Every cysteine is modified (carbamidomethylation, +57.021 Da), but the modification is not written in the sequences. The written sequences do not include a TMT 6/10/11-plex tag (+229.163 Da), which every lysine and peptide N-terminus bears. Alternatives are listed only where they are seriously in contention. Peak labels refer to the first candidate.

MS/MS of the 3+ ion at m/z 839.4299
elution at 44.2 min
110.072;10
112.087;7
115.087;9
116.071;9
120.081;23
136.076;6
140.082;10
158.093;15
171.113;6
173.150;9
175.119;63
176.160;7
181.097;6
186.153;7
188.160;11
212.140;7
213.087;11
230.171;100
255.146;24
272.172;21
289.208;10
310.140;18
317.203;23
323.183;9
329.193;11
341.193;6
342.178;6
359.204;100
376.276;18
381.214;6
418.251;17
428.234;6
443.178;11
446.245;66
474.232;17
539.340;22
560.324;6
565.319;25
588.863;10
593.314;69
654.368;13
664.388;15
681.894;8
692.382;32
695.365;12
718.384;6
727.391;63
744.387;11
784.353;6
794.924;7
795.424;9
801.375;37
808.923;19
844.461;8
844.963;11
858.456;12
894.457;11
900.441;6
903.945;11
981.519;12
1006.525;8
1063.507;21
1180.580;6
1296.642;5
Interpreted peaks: 175.119 (y1) | 272.172 (y2) | 359.204 (y3) | 474.232 (y4) | 801.375 (y7) | 900.441 (y8) | 1063.507 (y9) | 317.203 (b1) | 446.245 (b2) | 593.314 (b3) | 692.382 (b4) | 894.457 (b5) | 727.391 (b8 2+) | 808.923 (b9 2+) | 858.456 (b10 2+) | 158.093 (y1-NH3) | 255.146 (y2-NH3) | 341.193 (y3-H2O) | 342.178 (y3-NH3) | 784.353 (y7-NH3) | 903.945 (y13-H2O 2+) | 428.234 (b2-H2O) | 718.384 (b8-H2O 2+) | 289.208 (a1) | 418.251 (a2) | 565.319 (a3) | 664.388 (a4) | 443.178 (int. PTED) | 560.324 (int. SKD) | 112.087 (imm. R-NH3) | 120.081 (imm. F) | 136.076 (imm. Y) | 230.171 (tag ion)
Likeliest peptide: SEFVW[Oxidation]SKDYVPTEDSPR, 0.90
Modifications: oxidation on W5 | Elemental formula: C108[13C]8H172N24[15N]2O36 | Calculated mass: 2515.2637 Da | Precursor mass error: +1.7 ppm | Backbone bonds with an ion: 12 of 16 | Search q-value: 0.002 | Protein: Myomesin-1 (Myom1, Q62234) | Residues: 1149-1165 | Observed mass: 2515.268 Da

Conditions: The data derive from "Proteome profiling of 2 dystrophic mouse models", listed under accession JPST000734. Organism(s): Mus musculus. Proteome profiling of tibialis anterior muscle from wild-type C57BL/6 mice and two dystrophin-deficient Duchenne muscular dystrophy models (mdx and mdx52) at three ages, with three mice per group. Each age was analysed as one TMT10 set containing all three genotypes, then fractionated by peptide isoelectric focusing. Recorded for this sample: strain: C57BL/6 background; material: tibialis anterior muscle; health: mixed: healthy and Duchenne muscular dystrophy models; time: 80 weeks of age; multiplexed genotypes: wild type, mdx, mdx52 (3 mice each); fraction: IEF fraction 32. Proteolysis: trypsin. Fragmentation: HCD; instrument: Q Exactive.